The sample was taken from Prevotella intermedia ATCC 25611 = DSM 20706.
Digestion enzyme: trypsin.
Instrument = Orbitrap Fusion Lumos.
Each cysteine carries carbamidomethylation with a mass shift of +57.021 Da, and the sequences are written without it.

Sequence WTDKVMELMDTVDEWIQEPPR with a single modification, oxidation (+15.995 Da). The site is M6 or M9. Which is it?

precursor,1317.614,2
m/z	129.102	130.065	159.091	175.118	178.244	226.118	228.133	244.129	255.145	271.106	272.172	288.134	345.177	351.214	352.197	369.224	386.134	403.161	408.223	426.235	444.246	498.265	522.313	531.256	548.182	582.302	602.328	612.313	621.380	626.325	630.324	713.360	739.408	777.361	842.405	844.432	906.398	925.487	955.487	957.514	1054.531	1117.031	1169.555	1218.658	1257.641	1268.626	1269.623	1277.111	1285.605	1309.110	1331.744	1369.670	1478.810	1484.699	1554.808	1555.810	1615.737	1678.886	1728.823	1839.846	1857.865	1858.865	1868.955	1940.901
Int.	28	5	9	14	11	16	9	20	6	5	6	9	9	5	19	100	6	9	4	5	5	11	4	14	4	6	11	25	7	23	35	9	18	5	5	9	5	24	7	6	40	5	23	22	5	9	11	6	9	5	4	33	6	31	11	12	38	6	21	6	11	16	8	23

The modified site is M6, giving WTDKVM(+15.99)ELMDTVDEWIQEPPR. Modification at M6 explains y13 at 1615.737, y14 at 1728.823 and y15 at 1857.865; modification at M9 does not.

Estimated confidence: very high
Peak labels:
mz,ion
175.118,y1
272.172,y2
369.224,y3
498.265,y4
626.325,y5
739.408,y6
925.487,y7
1054.531,y8
1169.555,y9
1268.626,y10
1369.670,y11
1484.699,y12
1615.737,y13
1728.823,y14
1857.865,y15
288.134,b2
403.161,b3
531.256,b4
630.324,b5
777.361,b6
906.398,b7
255.145,y2-NH3
351.214,y3-H2O
352.197,y3-NH3
1839.846,y15-H2O
1940.901,y16-CH4SO
612.313,b5-H2O
713.360,b6-CH4SO
842.405,b7-CH4SO
955.487,b8-CH4SO
602.328,a5
1285.605,precursor-CH4SO²⁺
1309.110,precursor-NH3²⁺
244.129,int DK
345.177,int TDK
444.246,int TDKV
159.091,imm(W)
1269.623,y10+i
1858.865,y15+i